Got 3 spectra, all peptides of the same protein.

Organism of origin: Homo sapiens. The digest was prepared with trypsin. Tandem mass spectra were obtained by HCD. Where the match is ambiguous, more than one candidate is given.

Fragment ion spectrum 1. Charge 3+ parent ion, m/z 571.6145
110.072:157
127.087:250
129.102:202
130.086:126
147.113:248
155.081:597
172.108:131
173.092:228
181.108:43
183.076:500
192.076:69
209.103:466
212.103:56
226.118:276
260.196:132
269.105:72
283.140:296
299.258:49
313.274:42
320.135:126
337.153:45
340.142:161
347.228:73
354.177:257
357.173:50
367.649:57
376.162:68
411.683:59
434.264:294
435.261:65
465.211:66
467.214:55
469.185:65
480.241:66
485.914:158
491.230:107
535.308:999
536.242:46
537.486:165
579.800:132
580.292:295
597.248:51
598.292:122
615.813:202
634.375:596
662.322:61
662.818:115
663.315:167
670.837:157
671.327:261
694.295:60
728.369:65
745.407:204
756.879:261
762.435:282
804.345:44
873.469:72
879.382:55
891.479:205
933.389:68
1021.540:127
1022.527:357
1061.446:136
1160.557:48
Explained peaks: {"147.113": "y1", "260.196": "y2", "347.228": "y3", "434.264": "y4", "535.308": "y5", "634.375": "y6", "762.435": "y7", "891.479": "y8", "1022.527": "y9", "580.292": "y10(2+)", "615.813": "y11(2+)", "728.369": "y13(2+)", "485.914": "y13(3+)", "756.879": "y14(2+)", "411.683": "b8(2+)", "129.102": "y1-18", "130.086": "y1-17", "745.407": "y7-17", "873.469": "y8-18", "670.837": "y12-18(2+)", "671.327": "y12-17(2+)", "183.076": "b2-18", "337.153": "b4-18", "465.211": "b5-18", "536.242": "b6-18", "804.345": "b8-18", "933.389": "b9-18", "1061.446": "b10-18", "173.092": "a2", "127.087": "GP-28 internal", "155.081": "GP internal", "181.108": "AH-28 internal", "209.103": "AH internal", "226.118": "PQ internal", "269.105": "HM internal", "283.140": "GPQ internal", "340.142": "AHM internal", "354.177": "AGPQ internal", "469.185": "AHMQ(deam) internal", "694.295": "PQAHMQ(deam) internal", "110.072": "imm(H)"}
Peptide call: EAGPQAHMQ(deam)QVTSSLK (confidence 0.99)

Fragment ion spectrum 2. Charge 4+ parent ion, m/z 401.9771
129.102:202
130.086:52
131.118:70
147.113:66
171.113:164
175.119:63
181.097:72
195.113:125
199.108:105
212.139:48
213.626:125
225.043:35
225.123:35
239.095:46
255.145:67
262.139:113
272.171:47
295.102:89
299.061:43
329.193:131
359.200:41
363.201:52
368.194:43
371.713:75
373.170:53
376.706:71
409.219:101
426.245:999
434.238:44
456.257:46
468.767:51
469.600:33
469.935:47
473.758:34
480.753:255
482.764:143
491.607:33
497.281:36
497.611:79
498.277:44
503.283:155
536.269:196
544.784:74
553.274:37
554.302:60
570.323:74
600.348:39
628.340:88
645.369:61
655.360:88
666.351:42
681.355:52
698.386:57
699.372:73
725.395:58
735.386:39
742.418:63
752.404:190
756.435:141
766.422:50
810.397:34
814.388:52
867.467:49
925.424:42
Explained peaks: {"175.119": "y1", "272.171": "y2", "329.193": "y3", "426.245": "y4", "213.626": "y4(2+)", "554.302": "y5", "752.404": "y7", "376.706": "y7(2+)", "469.600": "y13(3+)", "503.283": "y14(3+)", "199.108": "b2", "456.257": "b4", "725.395": "b7", "363.201": "b7(2+)", "255.145": "y2-17", "409.219": "y4-17", "368.194": "y7-17(2+)", "181.097": "b2-18", "171.113": "a2", "469.935": "y13(3+) iso1"}
Peptide call: PTTRPTAKPTQPGPR (confidence 0.99)

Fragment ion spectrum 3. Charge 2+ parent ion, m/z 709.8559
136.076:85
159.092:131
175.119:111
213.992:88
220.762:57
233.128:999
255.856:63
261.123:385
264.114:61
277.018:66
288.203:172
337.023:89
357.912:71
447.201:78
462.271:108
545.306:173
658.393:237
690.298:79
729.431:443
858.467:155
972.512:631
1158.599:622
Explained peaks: {"175.119": "y1", "288.203": "y2", "545.306": "y4", "658.393": "y5", "729.431": "y6", "858.467": "y7", "972.512": "y8", "1158.599": "y9", "261.123": "b2", "447.201": "b3", "690.298": "b5", "233.128": "a2", "136.076": "imm(Y)", "159.092": "imm(W)"}
Peptide call: PYWNQ(deam)ALQELR (confidence 0.98)

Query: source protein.
Fibroblast growth factor-binding protein 2 (FGFBP2, Q9BYJ0).

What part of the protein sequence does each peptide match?
PYWNQALQELR (90-100), EAGPQAHMQQVTSSLK (119-134), PTTRPTAKPTQPGPR (177-191).

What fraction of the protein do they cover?
The peptides include 42 of the 223 residues of the protein (19%).